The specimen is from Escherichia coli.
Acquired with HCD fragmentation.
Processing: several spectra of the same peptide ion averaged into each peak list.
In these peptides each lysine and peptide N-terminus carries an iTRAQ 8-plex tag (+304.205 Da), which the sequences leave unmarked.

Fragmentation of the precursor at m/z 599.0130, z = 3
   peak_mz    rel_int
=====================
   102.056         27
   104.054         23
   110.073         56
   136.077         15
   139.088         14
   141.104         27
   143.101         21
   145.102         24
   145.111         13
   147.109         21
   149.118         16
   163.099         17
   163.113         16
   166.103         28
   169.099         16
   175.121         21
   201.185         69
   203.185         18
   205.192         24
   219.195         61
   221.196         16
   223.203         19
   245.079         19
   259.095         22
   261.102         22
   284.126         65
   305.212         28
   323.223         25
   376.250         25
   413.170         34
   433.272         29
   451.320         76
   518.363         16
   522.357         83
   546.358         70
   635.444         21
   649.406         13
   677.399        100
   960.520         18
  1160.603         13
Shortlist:
* AGLMPADEAIAK (confidence 0.99)
Calculated monoisotopic mass: 1794.0171 Da; Cleavages seen: 8 of 11; Species: Escherichia coli; Residues the ladder does not order: P5-D7, E8-A9
Ions assigned:
immonium E	102.056
immonium M	104.054
int(PAD)	284.126
tag ion	305.212
b1	376.250
int(PADE)	413.170
b2	433.272
y1	451.320
a3	518.363
y2	522.357
b3	546.358
y3	635.444
a4	649.406
b4	677.399
b7	960.520
b9	1160.603